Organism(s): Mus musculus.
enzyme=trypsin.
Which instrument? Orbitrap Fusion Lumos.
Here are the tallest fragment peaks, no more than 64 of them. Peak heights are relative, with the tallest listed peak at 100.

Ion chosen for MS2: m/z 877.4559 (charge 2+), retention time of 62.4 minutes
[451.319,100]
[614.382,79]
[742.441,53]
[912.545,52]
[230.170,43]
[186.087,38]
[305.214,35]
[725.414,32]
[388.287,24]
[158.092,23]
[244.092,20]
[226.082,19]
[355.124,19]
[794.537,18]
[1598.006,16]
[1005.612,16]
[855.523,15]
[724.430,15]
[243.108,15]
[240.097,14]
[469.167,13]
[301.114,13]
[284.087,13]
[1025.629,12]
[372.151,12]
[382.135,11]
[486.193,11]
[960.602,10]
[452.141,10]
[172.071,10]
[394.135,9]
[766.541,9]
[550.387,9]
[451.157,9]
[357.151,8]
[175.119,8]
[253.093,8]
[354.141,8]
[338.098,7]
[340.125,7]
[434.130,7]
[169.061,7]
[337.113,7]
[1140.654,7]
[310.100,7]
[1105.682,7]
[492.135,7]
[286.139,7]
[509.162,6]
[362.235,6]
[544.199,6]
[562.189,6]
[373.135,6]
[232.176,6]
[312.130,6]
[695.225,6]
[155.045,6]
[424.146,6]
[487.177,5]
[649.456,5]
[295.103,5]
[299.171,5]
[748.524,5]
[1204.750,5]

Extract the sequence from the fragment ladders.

Given a precursor m/z of 877.4559 and a charge of 2+, the neutral mass equals 1752.897 Da.

From a start of water plus a proton (19.018), the y ions read from the C-terminal end:
y1 451.319: +432.301 = K(+304.21)
y2 614.382: +163.063 = Y
y3 742.441: +128.059 = Q
y4 855.523: +113.082 = L/I
y5 912.545: +57.022 = G
y6 1025.629: +113.084 = L/I
y7 1140.654: +115.025 = D
Interval from the last y ion to the full peptide (MH+): 613.25 = residues left unassigned

Take a proton (1.007) as the start and read the b series from the N-terminus:
b2 186.087: +185.080 = perhaps A + N, or G + Q (order unknown)
b3 243.108: +57.021 = G
b4 357.151: +114.043 = N
b5 486.193: +129.042 = E

From b 486.193, y 1140.654 and the neutral mass: 128.06 = Q

These steps get as far as (185.080 Da)GNEQDLGLQYK(tmtpro), leaving the gaps open. Leu and Ile weigh the same, so both are written L.

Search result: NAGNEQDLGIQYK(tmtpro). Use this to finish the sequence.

185.080 Da is NA, whose residues add up to 185.080.
Whole peptide: calculated 1752.897 Da, measured 1752.897.

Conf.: 99%
Fragment ions:
158.092: a2
169.061: b2-NH3
172.071: GN internal
186.087: b2
226.082: b3-NH3
243.108: b3
244.092: NE internal
286.139: DLG internal
299.171: GIQ internal
301.114: GNE internal
305.214: tag ion
340.125: b4-NH3
354.141: NEQ-H2O internal
355.124: EQD-H2O internal
357.151: b4
372.151: NEQ internal
373.135: EQD internal
451.319: y1
469.167: b5-NH3
486.193: b5
487.177: NEQD internal
614.382: y2
724.430: y3-H2O
725.414: y3-NH3
742.441: y3
855.523: y4
912.545: y5
1025.629: y6
1140.654: y7